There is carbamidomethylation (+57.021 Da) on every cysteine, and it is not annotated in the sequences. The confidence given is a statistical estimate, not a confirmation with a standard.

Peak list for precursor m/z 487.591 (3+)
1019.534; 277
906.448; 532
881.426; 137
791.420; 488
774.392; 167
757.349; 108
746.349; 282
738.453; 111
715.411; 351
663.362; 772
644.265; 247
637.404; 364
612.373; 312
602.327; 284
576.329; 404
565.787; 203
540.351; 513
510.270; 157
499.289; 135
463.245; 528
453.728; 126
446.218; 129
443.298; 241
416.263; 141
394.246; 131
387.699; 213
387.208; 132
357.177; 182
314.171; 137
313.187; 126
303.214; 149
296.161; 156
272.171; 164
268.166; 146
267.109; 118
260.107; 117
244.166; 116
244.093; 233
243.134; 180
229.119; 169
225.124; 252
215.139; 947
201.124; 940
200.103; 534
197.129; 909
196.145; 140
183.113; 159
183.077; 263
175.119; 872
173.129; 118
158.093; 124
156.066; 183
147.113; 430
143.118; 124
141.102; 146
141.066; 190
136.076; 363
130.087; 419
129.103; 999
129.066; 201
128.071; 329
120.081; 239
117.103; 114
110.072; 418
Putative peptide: ELAQLDQSICKR [99%]
Elemental formula: C60H105N19O21S
Explained intensity: 38%
Cleavages seen: 10 of 11
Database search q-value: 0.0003
Order not shown by the fragments: E1-L2
Interpreted peaks:
m/z 158.093: y_1-NH3
m/z 175.119: y_1
m/z 215.139: a_2
m/z 225.124: b_2-H2O
m/z 243.134: b_2
m/z 296.161: b_3-H2O
m/z 303.214: y_2
m/z 313.187: internal LAQ
m/z 314.171: b_3
m/z 357.177: internal QLD
m/z 387.208: y_6-H2O²⁺
m/z 387.699: y_6-NH3²⁺
m/z 446.218: y_3-NH3
m/z 453.728: y_7²⁺
m/z 463.245: y_3
m/z 510.270: y_8²⁺
m/z 565.787: y_9-NH3²⁺
m/z 576.329: y_4
m/z 663.362: y_5
m/z 774.392: y_6-NH3
m/z 791.420: y_6
m/z 906.448: y_7
m/z 1019.534: y_8

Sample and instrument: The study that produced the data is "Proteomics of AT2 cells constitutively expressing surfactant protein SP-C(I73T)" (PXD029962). Sampled organism(s): Mus musculus. The sample: strain: C57BL/6J; material: isolated lung alveolar type 2 cells; genotype: wild type (WT/CreERT). Protease: trypsin. The fragmentation method was HCD, and the measurements were made on Q Exactive HF.